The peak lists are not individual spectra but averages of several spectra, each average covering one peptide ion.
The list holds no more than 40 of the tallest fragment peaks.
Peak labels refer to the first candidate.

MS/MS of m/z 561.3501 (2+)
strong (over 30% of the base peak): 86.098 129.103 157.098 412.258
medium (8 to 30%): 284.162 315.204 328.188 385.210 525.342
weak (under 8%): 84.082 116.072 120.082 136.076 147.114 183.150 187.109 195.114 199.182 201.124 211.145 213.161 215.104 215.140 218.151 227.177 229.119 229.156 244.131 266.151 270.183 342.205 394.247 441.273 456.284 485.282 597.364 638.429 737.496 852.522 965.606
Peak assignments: 412.258 [y4] | 129.103 [a1] | 157.098 [b1] | 86.098 [imm. L/I] | 385.210 [b3] | 315.204 [y3] | 328.188 [internal-LDV] | 525.342 [y5] | 638.429 [y6] | 852.522 [y8] | 270.183 [b2] | 394.247 [y4-H2O] | 199.182 [internal-LI-CO] | 737.496 [y7] | 441.273 [internal-LDVL] | 227.177 [internal-LI] | 965.606 [y9] | 147.114 [y1] | 597.364 [b5] | 187.109 [internal-DV-CO] | 229.119 [internal-LD] | 266.151 [internal-PPA] | 211.145 [internal-IP] | 183.150 [internal-IP-CO] | 215.104 [internal-DV] | 201.124 [y2-NH3] | 213.161 [internal-VL] | 84.082 [imm. K-NH3] | 195.114 [internal-PP] | 218.151 [y2]
First choice: [+43.0058]-ILDVLIPPAK
Match confidence: high, 99%
Modified residues: carbamylation on the N-terminus
Molecular formula: C53H92N12O14
Intensity explained: 90%
Backbone bonds with an ion: 9 of 9
Organism: Escherichia coli
Order not fixed by the main ion series: none

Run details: Source species: Escherichia coli. The spectra were recorded with HCD fragmentation.